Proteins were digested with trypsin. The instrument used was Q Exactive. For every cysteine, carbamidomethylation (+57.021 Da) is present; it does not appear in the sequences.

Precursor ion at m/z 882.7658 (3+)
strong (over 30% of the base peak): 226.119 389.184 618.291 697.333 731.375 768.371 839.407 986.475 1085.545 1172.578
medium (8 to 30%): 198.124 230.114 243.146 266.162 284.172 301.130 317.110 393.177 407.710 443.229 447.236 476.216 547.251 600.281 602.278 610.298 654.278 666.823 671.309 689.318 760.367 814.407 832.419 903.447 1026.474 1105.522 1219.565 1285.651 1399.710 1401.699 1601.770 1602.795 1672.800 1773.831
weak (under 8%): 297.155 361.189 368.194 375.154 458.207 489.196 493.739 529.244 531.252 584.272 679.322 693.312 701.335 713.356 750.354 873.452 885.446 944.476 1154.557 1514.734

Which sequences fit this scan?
{"AAPQYSAAITASDNLSVFAASYYHK": "99%"}

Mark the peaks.
198.124,internal-PQ-CO
226.119,internal-PQ
230.114,internal-SAA
266.162,y2-H2O
284.172,y2
297.155,internal-APQ
301.130,internal-YH
317.110,internal-SDN
368.194,b4
375.154,internal-TASD
389.184,internal-PQY
393.177,internal-YSAA
447.236,y3
476.216,internal-PQYS
493.739,y8^2
531.252,b5
547.251,internal-PQYSA
600.281,b6-H2O
610.298,y4
618.291,b6
671.309,b7-H2O
679.322,y5-H2O
697.333,y5
750.354,y6-H2O
760.367,b8
768.371,y6
839.407,y7
873.452,b9
986.475,y8
1085.545,y9
1154.557,y10-H2O
1172.578,y10
1285.651,y11
1399.710,y12
1514.734,y13
1601.770,y14
1672.800,y15

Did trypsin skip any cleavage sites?
There are none.

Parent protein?
Uncharacterized protein (MDCFG202_LOCUS126913, A0A2H3GLY6, Gibberella zeae), residues 241 to 265 (not unique: other genes encoding it, 2).